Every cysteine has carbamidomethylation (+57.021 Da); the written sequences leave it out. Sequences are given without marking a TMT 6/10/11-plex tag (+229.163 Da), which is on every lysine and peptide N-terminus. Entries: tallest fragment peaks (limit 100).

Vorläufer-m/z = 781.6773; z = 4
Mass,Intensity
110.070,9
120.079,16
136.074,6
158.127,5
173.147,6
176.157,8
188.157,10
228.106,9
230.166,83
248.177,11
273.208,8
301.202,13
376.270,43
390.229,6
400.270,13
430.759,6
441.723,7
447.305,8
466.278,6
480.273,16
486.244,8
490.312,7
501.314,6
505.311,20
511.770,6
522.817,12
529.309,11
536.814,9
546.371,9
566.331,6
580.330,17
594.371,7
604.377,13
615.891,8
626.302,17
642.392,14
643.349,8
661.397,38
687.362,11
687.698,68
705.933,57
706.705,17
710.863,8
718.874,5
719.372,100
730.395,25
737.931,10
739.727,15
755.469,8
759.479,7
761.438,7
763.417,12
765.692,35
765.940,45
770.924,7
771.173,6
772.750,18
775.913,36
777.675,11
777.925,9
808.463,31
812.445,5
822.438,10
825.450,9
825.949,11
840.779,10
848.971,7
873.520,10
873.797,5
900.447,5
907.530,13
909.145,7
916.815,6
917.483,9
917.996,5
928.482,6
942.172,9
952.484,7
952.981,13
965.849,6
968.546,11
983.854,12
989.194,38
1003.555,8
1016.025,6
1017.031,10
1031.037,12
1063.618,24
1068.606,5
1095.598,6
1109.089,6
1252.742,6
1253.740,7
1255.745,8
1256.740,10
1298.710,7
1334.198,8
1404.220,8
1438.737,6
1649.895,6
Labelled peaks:
imm F: 120.08
tag ion: 230.17
a1: 273.21
b1: 301.20
y1: 376.27
b2: 400.27
a3: 501.31
y2: 505.31
b3: 529.31
y3: 604.38
b4: 643.35
y4: 661.40
b15^3+: 687.70
b16^3+: 706.71
b17^3+: 739.73
b18^3+: 772.75
y5: 808.46
b20^3+: 840.78
b21^3+: 873.80
b7-H2O: 900.45
y6: 907.53
b22^3+: 916.82
y12-NH3^2+: 918.00
b15^2+: 1031.04
y8: 1063.62
b17^2+: 1109.09
Putative peptide: AVENSSTAIGIRCKDGVVFGVEK
Confidence: 0.99
Other candidates: none close
Mods: only the fixed ones
Formula: C128[13C]12H234N33[15N]3O41S
Calculated monoisotopic mass: 3122.7367 Da
Precursor mass error: -18.1 ppm
Backbone bonds with an ion: 12 of 22
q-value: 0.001
Species: Mus musculus
Precursor neutral mass: 3122.680 Da
Order not fixed by the main ion series: S5-D15

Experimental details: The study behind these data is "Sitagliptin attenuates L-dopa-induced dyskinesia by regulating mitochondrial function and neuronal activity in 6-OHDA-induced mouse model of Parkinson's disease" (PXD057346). The origin of the sample is Mus musculus. Protease for the digest: trypsin. Instrument: Orbitrap Exploris 240, HCD.